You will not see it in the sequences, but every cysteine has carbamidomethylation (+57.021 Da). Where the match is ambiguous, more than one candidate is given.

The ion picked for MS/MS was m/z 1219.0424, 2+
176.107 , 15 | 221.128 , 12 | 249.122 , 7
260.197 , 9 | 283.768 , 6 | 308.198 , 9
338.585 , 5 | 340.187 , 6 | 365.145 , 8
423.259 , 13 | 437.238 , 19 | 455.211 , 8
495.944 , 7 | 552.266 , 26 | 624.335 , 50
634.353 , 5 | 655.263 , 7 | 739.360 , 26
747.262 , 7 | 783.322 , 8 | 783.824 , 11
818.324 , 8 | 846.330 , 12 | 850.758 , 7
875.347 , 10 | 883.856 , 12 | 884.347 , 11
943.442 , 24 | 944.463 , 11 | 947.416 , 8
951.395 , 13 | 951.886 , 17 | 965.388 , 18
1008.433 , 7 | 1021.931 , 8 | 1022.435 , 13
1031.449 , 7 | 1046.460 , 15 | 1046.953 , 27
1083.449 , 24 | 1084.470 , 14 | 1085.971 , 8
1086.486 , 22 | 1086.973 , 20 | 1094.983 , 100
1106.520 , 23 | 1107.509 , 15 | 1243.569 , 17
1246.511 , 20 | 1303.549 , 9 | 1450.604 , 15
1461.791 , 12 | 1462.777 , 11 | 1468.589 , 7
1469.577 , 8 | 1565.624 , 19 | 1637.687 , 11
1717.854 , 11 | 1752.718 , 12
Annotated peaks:
221.128,a2
249.122,b2
260.197,y2
308.198,int PPL
340.187,int PLE
365.145,int SNY
423.259,y3
437.238,int PPLE
455.211,int PLED
552.266,int PPLED
624.335,y5
739.360,y6
943.442,y8
1046.460,y17++
1046.953,y17++ iso1
1085.971,y18-H2O++
1086.486,y18-NH3++
1094.983,y18++
1106.520,y9
1243.569,y10
1637.687,y13
1752.718,y14
Peptide matches:
1. FTPPLEDSCFHYGFN(deam)SNYLK - 0.95
Elemental formula: C113H153N25O34S | Monoisotopic mass: 2436.0732 Da | Error: -1.2 ppm | Explained intensity: 52% | Backbone bonds with an ion: 11 of 19 | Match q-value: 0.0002 | Precursor neutral mass: 2436.070 Da

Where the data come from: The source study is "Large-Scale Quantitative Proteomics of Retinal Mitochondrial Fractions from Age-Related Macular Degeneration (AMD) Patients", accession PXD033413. The sample is from Homo sapiens. Experimental condition: material: retinal pigment epithelium, organelle-enriched fraction; clinical group: early AMD (Minnesota Grading System stage 2). The protease used was trypsin. Instrument of acquisition: Orbitrap Fusion Lumos.